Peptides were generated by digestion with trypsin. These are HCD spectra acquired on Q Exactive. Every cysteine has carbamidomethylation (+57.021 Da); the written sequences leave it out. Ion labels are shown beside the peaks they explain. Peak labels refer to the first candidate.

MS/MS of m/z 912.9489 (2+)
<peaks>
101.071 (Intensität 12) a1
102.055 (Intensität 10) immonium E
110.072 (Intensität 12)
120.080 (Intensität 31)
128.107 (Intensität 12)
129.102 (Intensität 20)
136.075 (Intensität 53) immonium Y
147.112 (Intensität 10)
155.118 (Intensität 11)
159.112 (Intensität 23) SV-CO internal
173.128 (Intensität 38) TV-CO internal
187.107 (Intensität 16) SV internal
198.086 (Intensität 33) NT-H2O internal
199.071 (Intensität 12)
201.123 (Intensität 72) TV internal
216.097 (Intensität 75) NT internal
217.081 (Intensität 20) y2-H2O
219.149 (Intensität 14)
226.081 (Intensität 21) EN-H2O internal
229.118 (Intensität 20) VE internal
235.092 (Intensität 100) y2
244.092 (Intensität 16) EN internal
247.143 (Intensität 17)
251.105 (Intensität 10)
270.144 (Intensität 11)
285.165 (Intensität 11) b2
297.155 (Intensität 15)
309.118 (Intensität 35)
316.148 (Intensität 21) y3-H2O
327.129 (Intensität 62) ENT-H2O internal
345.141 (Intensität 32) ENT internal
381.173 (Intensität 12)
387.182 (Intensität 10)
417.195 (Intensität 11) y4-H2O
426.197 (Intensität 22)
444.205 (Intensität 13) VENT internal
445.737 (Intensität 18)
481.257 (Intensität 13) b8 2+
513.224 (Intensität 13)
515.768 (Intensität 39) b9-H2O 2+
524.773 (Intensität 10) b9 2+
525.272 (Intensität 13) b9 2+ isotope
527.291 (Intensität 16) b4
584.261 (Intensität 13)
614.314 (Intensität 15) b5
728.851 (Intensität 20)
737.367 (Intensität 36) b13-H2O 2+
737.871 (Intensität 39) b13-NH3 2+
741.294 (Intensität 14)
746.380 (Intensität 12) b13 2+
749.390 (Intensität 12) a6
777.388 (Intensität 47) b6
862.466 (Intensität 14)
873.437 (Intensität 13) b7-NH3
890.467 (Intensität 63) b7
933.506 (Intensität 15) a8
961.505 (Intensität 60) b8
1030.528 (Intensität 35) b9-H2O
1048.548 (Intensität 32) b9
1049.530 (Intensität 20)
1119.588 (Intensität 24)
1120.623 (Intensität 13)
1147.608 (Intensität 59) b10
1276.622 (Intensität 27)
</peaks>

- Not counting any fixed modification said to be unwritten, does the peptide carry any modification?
  None to report.

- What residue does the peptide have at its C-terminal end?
  D = aspartate.

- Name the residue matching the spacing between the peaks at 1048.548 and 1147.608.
  The difference is 99.060, which corresponds to valine (V), residue mass 99.068.

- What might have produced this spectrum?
  QRLESYIASVENTVTD [very high]

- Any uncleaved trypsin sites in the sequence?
  Missed sites: 1, after R2.

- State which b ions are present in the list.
  b2, b4, b5, b6, b7, b8, b9, b10 and b13.